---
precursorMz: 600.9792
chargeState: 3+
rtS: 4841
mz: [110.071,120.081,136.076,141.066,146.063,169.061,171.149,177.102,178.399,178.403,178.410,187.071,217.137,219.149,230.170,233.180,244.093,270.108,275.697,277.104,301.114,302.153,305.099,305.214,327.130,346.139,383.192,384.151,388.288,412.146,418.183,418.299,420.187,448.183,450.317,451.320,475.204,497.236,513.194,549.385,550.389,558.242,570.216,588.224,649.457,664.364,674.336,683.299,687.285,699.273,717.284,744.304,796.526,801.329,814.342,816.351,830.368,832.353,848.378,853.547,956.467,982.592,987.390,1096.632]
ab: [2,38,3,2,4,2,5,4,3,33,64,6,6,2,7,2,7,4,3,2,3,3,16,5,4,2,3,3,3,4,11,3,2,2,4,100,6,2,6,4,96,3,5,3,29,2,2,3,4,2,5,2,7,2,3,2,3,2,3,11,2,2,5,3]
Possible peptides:
- (ac)-MMLGTEGGEGFVVK(tmtpro) - very high, 99%
Mods: acetylation on the N-terminus and a TMTpro tag on K14
Calculated monoisotopic mass: 1799.9122 Da
Bond coverage: 10 of 13
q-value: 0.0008
Protein: Heterogeneous nuclear ribonucleoprotein H (HNRNPH1, P31943)
Protein positions: 1-14
Observed mass: 1799.916 Da
Residues the ladder does not order: M1-M2, T5-E6
Peak annotations: 451.320 is y1+, 550.389 is y2+, 275.697 is y2++, 649.457 is y3+, 796.526 is y4+, 853.547 is y5+, 982.592 is y6+, 1096.632 is y8+, 305.099 is b2+, 418.183 is b3+, 475.204 is b4+, 558.242 is b5-H2O+, 687.285 is b6-H2O+, 744.304 is b7-H2O+, 801.329 is b8-H2O+, 987.390 is b10-H2O+, 146.063 is a1+, 277.104 is a2+, 169.061 is internal-EG-H2O, 187.071 is internal-EG, 244.093 is internal-EGG, 301.114 is internal-GGEG, 302.153 is internal-MLG, 120.081 is immonium F, 305.214 is cleaved tag

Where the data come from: Sample origin: Homo sapiens. Proteolytic enzyme: trypsin. Fragmentation was carried out by HCD, with Orbitrap Fusion Lumos as the instrument.